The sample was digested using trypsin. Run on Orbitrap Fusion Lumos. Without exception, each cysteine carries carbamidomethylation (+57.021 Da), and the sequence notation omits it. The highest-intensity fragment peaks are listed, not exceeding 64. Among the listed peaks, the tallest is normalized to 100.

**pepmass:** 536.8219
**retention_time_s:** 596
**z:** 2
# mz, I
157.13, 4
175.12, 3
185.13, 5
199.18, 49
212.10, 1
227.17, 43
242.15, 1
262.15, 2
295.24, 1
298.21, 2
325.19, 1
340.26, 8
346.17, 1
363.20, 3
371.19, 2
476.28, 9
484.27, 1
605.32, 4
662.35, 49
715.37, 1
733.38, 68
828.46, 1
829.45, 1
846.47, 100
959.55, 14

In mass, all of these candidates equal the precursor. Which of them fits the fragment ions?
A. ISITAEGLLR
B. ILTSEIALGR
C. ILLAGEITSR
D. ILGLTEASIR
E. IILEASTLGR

Candidate C, ILLAGEITSR. Matches (b and y ions) = 2 for A, 4 for B, 11 for C, 4 for D and 6 for E.

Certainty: 0.99
Peak identities:
ion	m/z
y1	175.12
y2	262.15
y3	363.20
y4	476.28
y5	605.32
y6	662.35
y7	733.38
y8	846.47
y9	959.55
b2	227.17
b3	340.26
y3-NH3	346.17
y7-H2O	715.37
y8-H2O	828.46
y8-NH3	829.45
a2	199.18
int. LA-CO	157.13
int. LA	185.13
int. LAG	242.15
int. LLA	298.21
int. LAGE	371.19